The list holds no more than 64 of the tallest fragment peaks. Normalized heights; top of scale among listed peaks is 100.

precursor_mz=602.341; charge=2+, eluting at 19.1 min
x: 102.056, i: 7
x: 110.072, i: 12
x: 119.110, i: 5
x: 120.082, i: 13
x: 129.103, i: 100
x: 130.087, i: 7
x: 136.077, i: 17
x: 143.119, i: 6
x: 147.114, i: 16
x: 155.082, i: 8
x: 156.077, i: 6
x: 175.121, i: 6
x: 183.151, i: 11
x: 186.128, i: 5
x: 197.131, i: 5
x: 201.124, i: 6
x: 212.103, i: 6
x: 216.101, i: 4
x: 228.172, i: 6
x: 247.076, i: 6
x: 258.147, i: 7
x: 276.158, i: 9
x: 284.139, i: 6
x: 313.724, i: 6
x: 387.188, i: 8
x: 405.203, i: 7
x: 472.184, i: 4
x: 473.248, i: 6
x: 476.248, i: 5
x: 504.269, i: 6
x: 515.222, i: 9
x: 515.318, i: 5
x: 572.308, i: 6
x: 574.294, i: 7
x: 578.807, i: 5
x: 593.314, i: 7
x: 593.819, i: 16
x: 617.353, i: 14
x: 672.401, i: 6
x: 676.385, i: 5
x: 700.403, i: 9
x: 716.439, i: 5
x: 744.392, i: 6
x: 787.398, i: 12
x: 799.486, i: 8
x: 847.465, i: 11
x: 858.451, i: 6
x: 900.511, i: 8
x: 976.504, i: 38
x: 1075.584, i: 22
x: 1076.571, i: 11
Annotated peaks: 147.114 is y1 +K, 276.158 is y2 +E, 405.203 is y3 +E, 504.269 is y4 +V, 617.353 is y5 +L, 847.465 is y7 +MV, 976.504 is y8 +E, 1075.584 is y9 +V, 228.172 is b2 +KV, 700.403 is b6, 799.486 is b7 +V, 129.103 is y1-H2O, 130.087 is y1-NH3, 258.147 is y2-H2O, 387.188 is y3-H2O, 593.819 is prec-NH3++, 473.248 is internal-EMVL, 102.056 is imm(E)
Leading candidate: KVEMVLVEEK
Conf.: 99%
Next best: none found
Modifications: none
Molecular formula: C53H94N12O17S
Calculated mass: 1202.6581 Da
Matched intensity: 56%
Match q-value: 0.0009
Neutral mass: 1202.667 Da
Specificity: one end was not made by the enzyme
Order taken from the database: M4-V5

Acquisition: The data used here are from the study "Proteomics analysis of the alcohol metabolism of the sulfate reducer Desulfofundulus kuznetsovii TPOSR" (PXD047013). The sample analysed here came from Desulfofundulus sp. TPOSR. Sample details: strain: TPOSR (DSM 110707); genome: GCF_011393055.1; material: cells; treatment: methanol (20 mM) as electron donor; time: mid-exponential phase. The peptides come from proteins digested with trypsin. Acquisition: HCD on Orbitrap Exploris 480.